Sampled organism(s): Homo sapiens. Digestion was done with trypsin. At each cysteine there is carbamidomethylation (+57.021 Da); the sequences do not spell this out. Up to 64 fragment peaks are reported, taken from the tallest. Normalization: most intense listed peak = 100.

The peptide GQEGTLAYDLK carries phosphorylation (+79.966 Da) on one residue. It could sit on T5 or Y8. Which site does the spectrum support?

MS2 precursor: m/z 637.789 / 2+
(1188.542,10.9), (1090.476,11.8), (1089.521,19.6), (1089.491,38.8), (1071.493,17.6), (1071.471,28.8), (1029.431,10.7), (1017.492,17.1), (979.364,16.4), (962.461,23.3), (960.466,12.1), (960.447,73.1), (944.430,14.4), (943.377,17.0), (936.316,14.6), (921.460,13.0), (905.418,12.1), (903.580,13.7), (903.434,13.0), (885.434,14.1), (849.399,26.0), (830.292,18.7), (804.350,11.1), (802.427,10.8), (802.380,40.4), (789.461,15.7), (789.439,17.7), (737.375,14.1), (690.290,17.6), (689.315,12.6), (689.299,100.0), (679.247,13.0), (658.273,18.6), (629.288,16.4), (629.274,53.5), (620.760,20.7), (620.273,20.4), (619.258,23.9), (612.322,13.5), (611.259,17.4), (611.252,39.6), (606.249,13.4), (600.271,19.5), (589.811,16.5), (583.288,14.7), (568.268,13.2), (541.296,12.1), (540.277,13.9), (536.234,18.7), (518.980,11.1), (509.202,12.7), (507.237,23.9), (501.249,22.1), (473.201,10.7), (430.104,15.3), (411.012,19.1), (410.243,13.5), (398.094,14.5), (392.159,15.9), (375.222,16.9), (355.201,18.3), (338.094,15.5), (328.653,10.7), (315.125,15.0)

Ion(s) b5 at 473.201 and y5 at 689.299: match for Y8, no match for T5. The modified residue is Y8: GQEGTLAY[Phospho]DLK.

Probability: 0.99
Annotation: b3 at 315.125; y3 at 375.222; internal AY[Phospho]D at 430.104; b5 at 473.201; y9-H2O 2+ at 536.234; b6-H2O at 568.268; y10-H2O 2+ at 600.271; precursor-NH3 2+ at 629.274; y5 at 689.299; y6 at 802.380; y7 at 903.434; y8 at 960.447; y9-H2O at 1071.471; y9 at 1089.491